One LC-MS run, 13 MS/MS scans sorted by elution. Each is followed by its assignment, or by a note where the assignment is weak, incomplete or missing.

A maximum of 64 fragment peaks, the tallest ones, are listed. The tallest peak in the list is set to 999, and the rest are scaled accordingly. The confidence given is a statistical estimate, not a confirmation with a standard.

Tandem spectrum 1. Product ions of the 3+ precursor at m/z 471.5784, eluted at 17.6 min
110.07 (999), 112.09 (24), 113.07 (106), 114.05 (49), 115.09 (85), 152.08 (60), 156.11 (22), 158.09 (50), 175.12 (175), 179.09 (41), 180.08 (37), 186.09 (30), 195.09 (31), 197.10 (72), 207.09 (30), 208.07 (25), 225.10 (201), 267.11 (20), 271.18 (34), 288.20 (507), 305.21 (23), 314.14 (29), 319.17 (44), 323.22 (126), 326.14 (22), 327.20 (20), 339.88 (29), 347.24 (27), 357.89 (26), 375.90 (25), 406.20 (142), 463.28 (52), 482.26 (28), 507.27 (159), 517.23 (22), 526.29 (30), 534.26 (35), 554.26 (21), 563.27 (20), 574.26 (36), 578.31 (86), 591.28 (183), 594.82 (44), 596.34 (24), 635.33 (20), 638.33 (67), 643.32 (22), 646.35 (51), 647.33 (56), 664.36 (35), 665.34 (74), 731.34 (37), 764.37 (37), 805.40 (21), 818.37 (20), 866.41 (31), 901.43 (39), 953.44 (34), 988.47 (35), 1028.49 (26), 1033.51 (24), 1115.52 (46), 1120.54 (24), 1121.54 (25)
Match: [+304.2071]-SDASRGQSGSR isolated at M+1 - 0.99
Explained intensity: 24%
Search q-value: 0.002
Stretches of unproven order: S1-D2, G9-S10
Peaks accounted for: {"175.12": "y1", "319.17": "y3", "406.20": "y4", "534.26": "y5", "591.28": "y6", "507.27": "b2", "578.31": "b3", "665.34": "b4", "158.09": "y1-NH3", "517.23": "y5-NH3", "574.26": "y6-NH3", "647.33": "b4-H2O", "112.09": "immonium R-NH3", "305.21": "cleaved tag"}

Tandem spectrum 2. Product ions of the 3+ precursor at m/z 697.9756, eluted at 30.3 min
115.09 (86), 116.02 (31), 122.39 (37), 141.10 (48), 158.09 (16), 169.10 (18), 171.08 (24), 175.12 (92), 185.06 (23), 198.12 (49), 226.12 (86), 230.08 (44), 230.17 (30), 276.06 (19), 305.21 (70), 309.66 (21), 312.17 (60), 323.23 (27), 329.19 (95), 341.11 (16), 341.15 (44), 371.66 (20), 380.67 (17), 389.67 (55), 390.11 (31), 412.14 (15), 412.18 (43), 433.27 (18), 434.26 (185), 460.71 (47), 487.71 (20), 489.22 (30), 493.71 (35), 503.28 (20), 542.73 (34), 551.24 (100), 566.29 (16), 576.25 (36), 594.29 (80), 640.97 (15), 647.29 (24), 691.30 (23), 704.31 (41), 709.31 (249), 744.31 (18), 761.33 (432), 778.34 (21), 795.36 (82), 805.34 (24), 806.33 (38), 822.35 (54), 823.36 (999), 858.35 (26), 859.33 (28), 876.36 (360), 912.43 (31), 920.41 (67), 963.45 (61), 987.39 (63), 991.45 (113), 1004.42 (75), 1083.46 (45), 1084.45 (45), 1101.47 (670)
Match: [+304.2071]-EC[+57.0215]DNPAPQN[+0.9840]GGASC[+57.0215]PGR - 0.99
Precursor error: -1.0 ppm
Explained intensity: 88%
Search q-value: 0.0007
Stretches of unproven order: P15-G16
Peaks accounted for: {"175.12": "y1", "329.19": "y3", "489.22": "y4", "576.25": "y5", "647.29": "y6", "704.31": "y7", "761.33": "y8", "876.36": "y9", "1004.42": "y10", "1101.47": "y11", "551.24": "y11^2+", "434.26": "b1", "594.29": "b2", "709.31": "b3", "823.36": "b4", "920.41": "b5", "991.45": "b6", "158.09": "y1-NH3", "312.17": "y3-NH3", "744.31": "y8-NH3", "858.35": "y9-H2O", "859.33": "y9-NH3", "987.39": "y10-NH3", "493.71": "y10-H2O^2+", "1083.46": "y11-H2O", "1084.45": "y11-NH3", "542.73": "y11-NH3^2+", "691.30": "b3-H2O", "805.34": "b4-H2O", "806.33": "b4-NH3", "566.29": "a2", "795.36": "a4", "963.45": "a6", "141.10": "internal-PA-CO", "169.10": "internal-PA", "198.12": "internal-PQ-CO", "226.12": "internal-PQ", "230.08": "internal-DN", "276.06": "internal-C[+57.0215]D", "341.15": "internal-PQN[+0.9840]", "390.11": "internal-C[+57.0215]DN", "412.18": "internal-APQN[+0.9840]", "305.21": "cleaved tag"}

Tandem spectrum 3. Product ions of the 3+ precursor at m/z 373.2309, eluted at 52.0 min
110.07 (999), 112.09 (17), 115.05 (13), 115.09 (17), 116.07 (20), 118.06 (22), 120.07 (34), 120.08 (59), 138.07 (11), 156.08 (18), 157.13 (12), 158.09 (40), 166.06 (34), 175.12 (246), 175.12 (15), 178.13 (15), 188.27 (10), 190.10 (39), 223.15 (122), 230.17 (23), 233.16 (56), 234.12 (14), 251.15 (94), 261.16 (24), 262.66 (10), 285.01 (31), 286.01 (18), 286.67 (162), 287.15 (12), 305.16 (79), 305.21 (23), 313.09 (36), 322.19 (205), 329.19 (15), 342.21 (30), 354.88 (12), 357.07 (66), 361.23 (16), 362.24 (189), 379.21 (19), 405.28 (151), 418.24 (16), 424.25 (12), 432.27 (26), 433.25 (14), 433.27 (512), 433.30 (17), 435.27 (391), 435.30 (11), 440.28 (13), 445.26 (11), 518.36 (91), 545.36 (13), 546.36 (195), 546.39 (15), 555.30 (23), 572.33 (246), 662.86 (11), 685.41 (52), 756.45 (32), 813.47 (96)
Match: [+304.2071]-GAIHIFR - 0.99
Precursor error: -1.8 ppm
Explained intensity: 84%
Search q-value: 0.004
Stretches of unproven order: none
Peaks accounted for: {"175.12": "y1", "322.19": "y2", "435.27": "y3", "572.33": "y4", "286.67": "y4^2+", "685.41": "y5", "756.45": "y6", "362.24": "b1", "433.27": "b2", "546.36": "b3", "342.21": "b4^2+", "158.09": "y1-NH3", "305.16": "y2-NH3", "418.24": "y3-NH3", "555.30": "y4-NH3", "405.28": "a2", "518.36": "a3", "223.15": "internal-IH-CO", "233.16": "internal-IF-CO", "251.15": "internal-IH", "261.16": "internal-IF", "110.07": "immonium H", "112.09": "immonium R-NH3", "120.08": "immonium F", "305.21": "cleaved tag"}

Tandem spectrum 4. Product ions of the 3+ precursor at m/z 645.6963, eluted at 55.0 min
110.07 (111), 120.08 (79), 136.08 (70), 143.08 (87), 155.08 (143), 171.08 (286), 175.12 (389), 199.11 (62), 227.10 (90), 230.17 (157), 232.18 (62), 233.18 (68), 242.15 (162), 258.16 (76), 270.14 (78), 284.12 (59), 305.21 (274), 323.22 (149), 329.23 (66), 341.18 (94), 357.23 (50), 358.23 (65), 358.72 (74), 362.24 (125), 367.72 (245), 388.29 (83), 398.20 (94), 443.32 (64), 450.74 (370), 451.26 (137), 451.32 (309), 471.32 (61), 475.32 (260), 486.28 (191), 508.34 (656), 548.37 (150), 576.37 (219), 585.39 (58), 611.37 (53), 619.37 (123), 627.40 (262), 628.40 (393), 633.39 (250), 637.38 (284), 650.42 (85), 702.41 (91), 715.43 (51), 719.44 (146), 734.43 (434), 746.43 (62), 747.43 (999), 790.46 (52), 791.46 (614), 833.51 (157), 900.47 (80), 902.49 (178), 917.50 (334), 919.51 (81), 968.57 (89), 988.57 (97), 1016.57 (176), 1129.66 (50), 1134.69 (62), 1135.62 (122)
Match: [+304.2071]-GLTGNP[+15.9949]GVQGPEGK[+304.2071] - 0.75
Peaks accounted for: {"451.32": "y1", "508.34": "y2", "637.38": "y3", "734.43": "y4", "367.72": "y4^2+", "791.46": "y5", "919.51": "y6", "362.24": "b1", "475.32": "b2", "576.37": "b3", "633.39": "b4", "747.43": "b5", "917.50": "b7", "1016.57": "b8", "619.37": "y3-H2O", "358.72": "y4-H2O^2+", "902.49": "y6-NH3", "451.26": "y6-H2O^2+", "900.47": "b7-NH3", "548.37": "a3", "719.44": "a5", "988.57": "a8", "143.08": "internal-P[+15.9949]G-CO", "155.08": "internal-GP", "171.08": "internal-P[+15.9949]G", "199.11": "internal-PE-CO", "227.10": "internal-PE", "270.14": "internal-P[+15.9949]GV", "284.12": "internal-GPE", "398.20": "internal-P[+15.9949]GVQ", "305.21": "cleaved tag"}

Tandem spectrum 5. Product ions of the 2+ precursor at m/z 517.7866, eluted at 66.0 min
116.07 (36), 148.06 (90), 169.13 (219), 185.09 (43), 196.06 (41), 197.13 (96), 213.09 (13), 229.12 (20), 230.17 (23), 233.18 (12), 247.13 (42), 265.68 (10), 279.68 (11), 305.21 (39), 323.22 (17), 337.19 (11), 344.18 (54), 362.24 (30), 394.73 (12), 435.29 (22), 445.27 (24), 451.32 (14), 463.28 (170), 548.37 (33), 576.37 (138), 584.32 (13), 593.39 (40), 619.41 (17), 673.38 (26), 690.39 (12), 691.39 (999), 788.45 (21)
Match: [+304.2071]-GTLDPVE - 0.99
Precursor error: -2.9 ppm
Explained intensity: 89%
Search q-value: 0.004
Stretches of unproven order: none
Peaks accounted for: {"148.06": "y1", "247.13": "y2", "344.18": "y3", "362.24": "b1", "463.28": "b2", "576.37": "b3", "691.39": "b4", "788.45": "b5", "229.12": "y2-H2O", "445.27": "b2-H2O", "673.38": "b4-H2O", "435.29": "a2", "548.37": "a3", "169.13": "internal-PV-CO", "185.09": "internal-DP-CO", "197.13": "internal-PV", "213.09": "internal-DP", "305.21": "cleaved tag"}

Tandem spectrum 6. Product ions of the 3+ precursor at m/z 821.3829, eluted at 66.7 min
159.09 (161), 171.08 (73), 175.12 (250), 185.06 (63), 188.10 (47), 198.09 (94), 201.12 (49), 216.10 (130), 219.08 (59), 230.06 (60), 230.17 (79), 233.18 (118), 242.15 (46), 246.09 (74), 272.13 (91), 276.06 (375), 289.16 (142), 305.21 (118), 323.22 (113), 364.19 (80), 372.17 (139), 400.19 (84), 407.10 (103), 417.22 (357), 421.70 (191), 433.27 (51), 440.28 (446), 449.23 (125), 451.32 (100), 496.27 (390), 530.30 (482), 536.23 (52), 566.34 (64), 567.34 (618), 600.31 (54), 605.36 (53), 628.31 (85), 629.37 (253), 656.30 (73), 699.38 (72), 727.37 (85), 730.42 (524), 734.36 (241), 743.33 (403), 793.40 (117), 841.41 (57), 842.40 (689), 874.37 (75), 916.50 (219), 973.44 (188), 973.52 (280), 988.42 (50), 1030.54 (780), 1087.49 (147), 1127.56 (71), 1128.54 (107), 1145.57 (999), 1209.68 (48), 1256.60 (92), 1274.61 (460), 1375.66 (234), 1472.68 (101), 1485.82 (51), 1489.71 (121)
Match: [+304.2071]-VYC[+57.0215]DMNTEN[+0.9840]GGWTVIQNR - 0.99
Precursor error: -2.4 ppm
Explained intensity: 71%
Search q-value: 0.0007
Stretches of unproven order: V1-Y2
Peaks accounted for: {"175.12": "y1", "289.16": "y2", "417.22": "y3", "530.30": "y4", "629.37": "y5", "730.42": "y6", "916.50": "y7", "973.52": "y8", "1030.54": "y9", "1145.57": "y10", "1274.61": "y11", "1375.66": "y12", "1489.71": "y13", "567.34": "b2", "727.37": "b3", "842.40": "b4", "973.44": "b5", "1087.49": "b6", "272.13": "y2-NH3", "400.19": "y3-NH3", "1127.56": "y10-H2O", "1128.54": "y10-NH3", "1256.60": "y11-H2O", "1472.68": "y13-NH3", "699.38": "a3", "188.10": "internal-NT-CO", "198.09": "internal-NT-H2O", "201.12": "internal-TV", "216.10": "internal-NT", "242.15": "internal-IQ", "246.09": "internal-MN", "276.06": "internal-C[+57.0215]D", "407.10": "internal-C[+57.0215]DM", "159.09": "immonium W", "305.21": "cleaved tag"}

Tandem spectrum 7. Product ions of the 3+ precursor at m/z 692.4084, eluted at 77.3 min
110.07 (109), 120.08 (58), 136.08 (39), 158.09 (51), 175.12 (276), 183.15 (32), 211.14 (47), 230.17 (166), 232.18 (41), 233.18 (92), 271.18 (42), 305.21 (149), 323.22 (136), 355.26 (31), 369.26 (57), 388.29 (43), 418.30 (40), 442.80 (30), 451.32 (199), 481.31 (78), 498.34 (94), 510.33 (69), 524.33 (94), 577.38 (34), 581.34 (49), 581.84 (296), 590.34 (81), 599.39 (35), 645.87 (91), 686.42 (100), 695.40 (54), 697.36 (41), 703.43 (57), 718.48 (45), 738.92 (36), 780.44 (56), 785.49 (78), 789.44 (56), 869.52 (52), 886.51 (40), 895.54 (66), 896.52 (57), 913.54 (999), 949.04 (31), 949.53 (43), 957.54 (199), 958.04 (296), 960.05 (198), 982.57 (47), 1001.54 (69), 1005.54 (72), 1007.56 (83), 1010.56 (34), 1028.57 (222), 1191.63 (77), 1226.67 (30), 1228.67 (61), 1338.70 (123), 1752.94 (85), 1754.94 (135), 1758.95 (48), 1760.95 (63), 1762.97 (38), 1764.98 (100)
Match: [+304.2071]-K[+304.2071]FYN[+0.9840]QVSTPLLR - 0.99
Precursor error: -1.8 ppm
Explained intensity: 54%
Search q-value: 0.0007
Stretches of unproven order: P9-L11
Peaks accounted for: {"175.12": "y1", "498.34": "y4", "599.39": "y5", "686.42": "y6", "785.49": "y7", "913.54": "y8", "1028.57": "y9", "1191.63": "y10", "1338.70": "y11", "369.26": "b1^2+", "442.80": "b2^2+", "524.33": "b3^2+", "581.84": "b4^2+", "645.87": "b5^2+", "695.40": "b6^2+", "738.92": "b7^2+", "789.44": "b8^2+", "158.09": "y1-NH3", "271.18": "y2-NH3", "481.31": "y4-NH3", "895.54": "y8-H2O", "896.52": "y8-NH3", "1010.56": "y9-H2O", "780.44": "b8-H2O^2+", "183.15": "internal-PL-CO", "211.14": "internal-PL", "120.08": "immonium F", "136.08": "immonium Y", "305.21": "cleaved tag"}

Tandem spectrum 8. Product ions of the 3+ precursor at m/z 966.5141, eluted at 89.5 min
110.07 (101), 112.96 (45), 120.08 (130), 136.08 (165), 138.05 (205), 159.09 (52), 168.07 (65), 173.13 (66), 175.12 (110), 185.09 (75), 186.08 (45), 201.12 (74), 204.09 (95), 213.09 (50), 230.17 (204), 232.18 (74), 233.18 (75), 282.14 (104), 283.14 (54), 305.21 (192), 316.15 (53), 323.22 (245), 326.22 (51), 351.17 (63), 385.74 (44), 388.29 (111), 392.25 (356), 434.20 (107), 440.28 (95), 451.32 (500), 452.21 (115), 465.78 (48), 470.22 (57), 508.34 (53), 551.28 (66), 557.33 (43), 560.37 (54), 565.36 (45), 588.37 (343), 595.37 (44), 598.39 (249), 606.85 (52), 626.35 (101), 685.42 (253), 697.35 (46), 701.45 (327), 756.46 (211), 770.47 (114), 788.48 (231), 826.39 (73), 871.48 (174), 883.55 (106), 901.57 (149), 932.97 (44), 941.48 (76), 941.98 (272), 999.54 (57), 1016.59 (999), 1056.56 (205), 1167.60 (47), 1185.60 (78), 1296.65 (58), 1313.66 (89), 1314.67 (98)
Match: [+304.2071]-SPVISIDPPSSTVQQ[+0.9840]GQDASFK[+304.2071] - 0.95
Precursor error: -3.8 ppm
Explained intensity: 65%
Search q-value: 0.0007
Stretches of unproven order: P2-V3, P8-V13
Peaks accounted for: {"451.32": "y1", "598.39": "y2", "685.42": "y3", "756.46": "y4", "871.48": "y5", "999.54": "y6", "1056.56": "y7", "1185.60": "y8", "1313.66": "y9", "941.48": "y15^2+", "392.25": "b1", "588.37": "b3", "701.45": "b4", "788.48": "b5", "901.57": "b6", "1016.59": "b7", "1167.60": "y8-H2O", "1296.65": "y9-NH3", "932.97": "y15-NH3^2+", "770.47": "b5-H2O", "883.55": "b6-H2O", "560.37": "a3", "173.13": "internal-IS-CO", "185.09": "internal-PS", "201.12": "internal-IS", "213.09": "internal-DP", "282.14": "internal-PPS", "316.15": "internal-SID", "470.22": "internal-PPSST", "120.08": "immonium F", "305.21": "cleaved tag", "1314.67": "y9 isotope"}

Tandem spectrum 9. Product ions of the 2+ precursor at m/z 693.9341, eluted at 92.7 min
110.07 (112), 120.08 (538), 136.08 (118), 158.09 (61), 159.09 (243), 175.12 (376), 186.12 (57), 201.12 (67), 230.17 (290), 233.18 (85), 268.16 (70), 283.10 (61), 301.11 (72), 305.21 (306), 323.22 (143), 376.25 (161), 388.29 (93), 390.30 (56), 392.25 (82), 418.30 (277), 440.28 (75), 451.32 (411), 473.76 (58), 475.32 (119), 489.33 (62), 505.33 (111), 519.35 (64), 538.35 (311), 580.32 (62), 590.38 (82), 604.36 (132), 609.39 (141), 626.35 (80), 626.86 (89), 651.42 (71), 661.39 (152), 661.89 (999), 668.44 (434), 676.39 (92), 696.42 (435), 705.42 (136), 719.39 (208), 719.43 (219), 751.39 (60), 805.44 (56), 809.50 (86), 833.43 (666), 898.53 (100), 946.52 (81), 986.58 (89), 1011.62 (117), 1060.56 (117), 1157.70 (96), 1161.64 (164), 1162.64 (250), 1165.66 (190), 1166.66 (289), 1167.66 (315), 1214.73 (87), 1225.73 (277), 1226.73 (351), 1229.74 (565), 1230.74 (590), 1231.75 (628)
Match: [+304.2071]-ALTQ[+0.9840]PLGLLR - 0.85
Precursor error: -2.2 ppm
Explained intensity: 14%
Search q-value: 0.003
Stretches of unproven order: P5-G7
Peaks accounted for: {"175.12": "y1", "668.44": "y6", "898.53": "y8", "1011.62": "y9", "376.25": "b1", "489.33": "b2", "590.38": "b3", "986.58": "b7", "158.09": "y1-NH3", "651.42": "y6-NH3", "305.21": "cleaved tag"}

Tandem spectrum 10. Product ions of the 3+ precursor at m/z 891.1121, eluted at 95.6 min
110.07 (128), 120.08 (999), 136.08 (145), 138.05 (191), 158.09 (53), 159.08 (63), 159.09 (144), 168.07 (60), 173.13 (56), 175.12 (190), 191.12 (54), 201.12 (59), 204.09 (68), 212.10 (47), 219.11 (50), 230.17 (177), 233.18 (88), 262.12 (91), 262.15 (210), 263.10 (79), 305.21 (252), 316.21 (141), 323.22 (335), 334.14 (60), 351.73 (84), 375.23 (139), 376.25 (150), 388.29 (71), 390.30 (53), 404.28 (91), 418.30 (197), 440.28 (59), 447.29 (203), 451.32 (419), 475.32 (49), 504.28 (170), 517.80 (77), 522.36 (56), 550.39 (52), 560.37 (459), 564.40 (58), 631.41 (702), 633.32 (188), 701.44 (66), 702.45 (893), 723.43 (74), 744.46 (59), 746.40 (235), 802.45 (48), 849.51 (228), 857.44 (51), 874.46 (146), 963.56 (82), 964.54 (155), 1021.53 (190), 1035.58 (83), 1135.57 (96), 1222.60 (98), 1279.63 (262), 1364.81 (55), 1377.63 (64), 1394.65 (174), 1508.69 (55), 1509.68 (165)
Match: [+304.2071]-AALAAFN[+0.9840]AQNN[+0.9840]GSNFQLEEISR - 0.60; or [+304.2071]-AALAAFNAQN[+0.9840]N[+0.9840]GSNFQLEEISR - 0.30; or [+304.2071]-AALAAFNAQ[+0.9840]NN[+0.9840]GSNFQLEEISR - 0.05
Peaks accounted for for the leading candidate: {"175.12": "y1", "262.15": "y2", "375.23": "y3", "504.28": "y4", "633.32": "y5", "746.40": "y6", "874.46": "y7", "1021.53": "y8", "1135.57": "y9", "1222.60": "y10", "1279.63": "y11", "1394.65": "y12", "1508.69": "y13", "376.25": "b1", "447.29": "b2", "560.37": "b3", "631.41": "b4", "702.45": "b5", "849.51": "b6", "964.54": "b7", "1035.58": "b8", "158.09": "y1-NH3", "857.44": "y7-NH3", "1377.63": "y12-NH3", "173.13": "internal-IS-CO", "191.12": "internal-AF-CO", "201.12": "internal-IS", "219.11": "internal-AF", "262.12": "internal-NF", "263.10": "internal-FN[+0.9840]", "334.14": "internal-AFN[+0.9840]", "120.08": "immonium F", "305.21": "cleaved tag"}

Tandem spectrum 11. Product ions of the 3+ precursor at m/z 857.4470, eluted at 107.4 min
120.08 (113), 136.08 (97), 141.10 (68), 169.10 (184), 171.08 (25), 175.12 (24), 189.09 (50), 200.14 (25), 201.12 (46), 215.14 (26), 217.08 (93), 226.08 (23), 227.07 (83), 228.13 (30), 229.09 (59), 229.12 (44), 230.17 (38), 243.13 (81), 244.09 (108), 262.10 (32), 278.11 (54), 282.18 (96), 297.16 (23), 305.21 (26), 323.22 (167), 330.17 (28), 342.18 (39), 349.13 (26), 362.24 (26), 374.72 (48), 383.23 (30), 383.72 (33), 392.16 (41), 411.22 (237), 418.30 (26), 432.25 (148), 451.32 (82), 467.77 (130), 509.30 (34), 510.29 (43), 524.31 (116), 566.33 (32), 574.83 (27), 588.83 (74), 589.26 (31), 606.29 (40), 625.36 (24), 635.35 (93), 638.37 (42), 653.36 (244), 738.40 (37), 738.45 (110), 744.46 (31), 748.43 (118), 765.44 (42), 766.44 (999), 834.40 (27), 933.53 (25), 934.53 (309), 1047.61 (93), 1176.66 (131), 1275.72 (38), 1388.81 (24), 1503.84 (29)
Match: [+304.2071]-GFGSLPALEVLDLTYNNLSEN - 0.99
Precursor error: -1.7 ppm
Explained intensity: 74%
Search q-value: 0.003
Stretches of unproven order: P6-A7, L13-L18, E20-N21
Peaks accounted for: {"262.10": "y2", "349.13": "y3", "362.24": "b1", "509.30": "b2", "566.33": "b3", "653.36": "b4", "766.44": "b5", "934.53": "b7", "1047.61": "b8", "1176.66": "b9", "1275.72": "b10", "1388.81": "b11", "1503.84": "b12", "244.09": "y2-H2O", "635.35": "b4-H2O", "748.43": "b5-H2O", "625.36": "a4", "738.45": "a5", "141.10": "internal-PA-CO", "169.10": "internal-PA", "189.09": "internal-SE-CO", "200.14": "internal-NL-CO", "201.12": "internal-SL", "215.14": "internal-LT", "217.08": "internal-SE", "228.13": "internal-NL", "229.09": "internal-NN", "229.12": "internal-EV", "243.13": "internal-LE", "278.11": "internal-YN", "282.18": "internal-LPA", "330.17": "internal-DLT", "342.18": "internal-NNL", "392.16": "internal-YNN", "411.22": "internal-PALE", "510.29": "internal-PALEV", "120.08": "immonium F", "136.08": "immonium Y", "305.21": "cleaved tag"}

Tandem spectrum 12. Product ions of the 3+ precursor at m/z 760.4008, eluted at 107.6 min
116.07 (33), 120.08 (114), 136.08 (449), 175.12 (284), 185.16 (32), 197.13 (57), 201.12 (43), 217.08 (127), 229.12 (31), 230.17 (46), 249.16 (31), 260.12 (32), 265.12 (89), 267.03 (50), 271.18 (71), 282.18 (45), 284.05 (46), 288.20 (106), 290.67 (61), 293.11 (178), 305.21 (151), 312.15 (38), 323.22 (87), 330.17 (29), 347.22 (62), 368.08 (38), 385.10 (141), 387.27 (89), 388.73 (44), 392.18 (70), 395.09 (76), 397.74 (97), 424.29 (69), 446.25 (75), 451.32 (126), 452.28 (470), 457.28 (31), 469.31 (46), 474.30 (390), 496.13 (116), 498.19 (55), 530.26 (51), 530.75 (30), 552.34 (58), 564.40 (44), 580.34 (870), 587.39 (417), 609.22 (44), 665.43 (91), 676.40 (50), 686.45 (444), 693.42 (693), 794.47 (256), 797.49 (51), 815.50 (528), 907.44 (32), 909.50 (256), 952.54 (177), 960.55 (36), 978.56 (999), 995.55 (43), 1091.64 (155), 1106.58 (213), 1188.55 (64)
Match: [+304.2071]-FQLTDC[+47.9847]QIYEVLSVIR - 0.90
Precursor error: -1.5 ppm
Explained intensity: 82%
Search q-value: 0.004
Stretches of unproven order: C6-Q7
Peaks accounted for: {"175.12": "y1", "288.20": "y2", "387.27": "y3", "474.30": "y4", "587.39": "y5", "686.45": "y6", "815.50": "y7", "978.56": "y8", "1091.64": "y9", "452.28": "b1", "580.34": "b2", "693.42": "b3", "794.47": "b4", "909.50": "b5", "1188.55": "b7", "271.18": "y2-NH3", "457.28": "y4-NH3", "797.49": "y7-H2O", "960.55": "y8-H2O", "676.40": "b3-NH3", "424.29": "a1", "552.34": "a2", "665.43": "a3", "201.12": "internal-LS", "217.08": "internal-TD", "229.12": "internal-EV", "265.12": "internal-YE-CO", "267.03": "internal-DC[+47.9847]", "293.11": "internal-YE", "312.15": "internal-LTD-H2O", "330.17": "internal-LTD", "368.08": "internal-TDC[+47.9847]", "392.18": "internal-YEV", "395.09": "internal-DC[+47.9847]Q", "496.13": "internal-TDC[+47.9847]Q", "120.08": "immonium F", "136.08": "immonium Y", "305.21": "cleaved tag"}

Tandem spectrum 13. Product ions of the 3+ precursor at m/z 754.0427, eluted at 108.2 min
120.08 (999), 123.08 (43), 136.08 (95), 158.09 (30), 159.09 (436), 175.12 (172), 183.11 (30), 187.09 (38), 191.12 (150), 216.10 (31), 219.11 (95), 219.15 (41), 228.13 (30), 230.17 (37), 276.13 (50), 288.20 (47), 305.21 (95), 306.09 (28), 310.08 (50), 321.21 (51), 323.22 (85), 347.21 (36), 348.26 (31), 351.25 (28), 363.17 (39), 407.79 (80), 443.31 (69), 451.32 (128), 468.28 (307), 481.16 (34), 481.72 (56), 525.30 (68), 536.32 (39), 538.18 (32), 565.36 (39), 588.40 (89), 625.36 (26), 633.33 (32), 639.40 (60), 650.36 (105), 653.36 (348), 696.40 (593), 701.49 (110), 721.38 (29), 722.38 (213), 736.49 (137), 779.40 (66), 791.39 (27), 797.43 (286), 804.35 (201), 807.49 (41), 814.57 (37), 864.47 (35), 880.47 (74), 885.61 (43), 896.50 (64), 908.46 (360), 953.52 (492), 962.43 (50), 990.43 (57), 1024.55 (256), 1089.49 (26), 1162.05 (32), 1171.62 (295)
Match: [+304.2071]-YGQC[+47.9847]WVFAGVFNTFLR - 0.90
Precursor error: -2.0 ppm
Explained intensity: 63%
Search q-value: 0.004
Stretches of unproven order: T13-F14
Peaks accounted for: {"175.12": "y1", "288.20": "y2", "536.32": "y4", "650.36": "y5", "797.43": "y6", "896.50": "y7", "953.52": "y8", "1024.55": "y9", "1171.62": "y10", "468.28": "b1", "525.30": "b2", "653.36": "b3", "804.35": "b4", "990.43": "b5", "1089.49": "b6", "158.09": "y1-NH3", "633.33": "y5-NH3", "625.36": "a3", "962.43": "a5", "191.12": "internal-FA-CO", "216.10": "internal-NT", "219.11": "internal-FA", "228.13": "internal-AGV", "276.13": "internal-FAG", "363.17": "internal-FNT", "120.08": "immonium F", "136.08": "immonium Y", "159.09": "immonium W", "305.21": "cleaved tag"}

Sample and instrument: Sampled organism(s): Homo sapiens. The proteins underwent trypsin digestion. The instrument in this experiment was Orbitrap Exploris 480; ions were fragmented by HCD.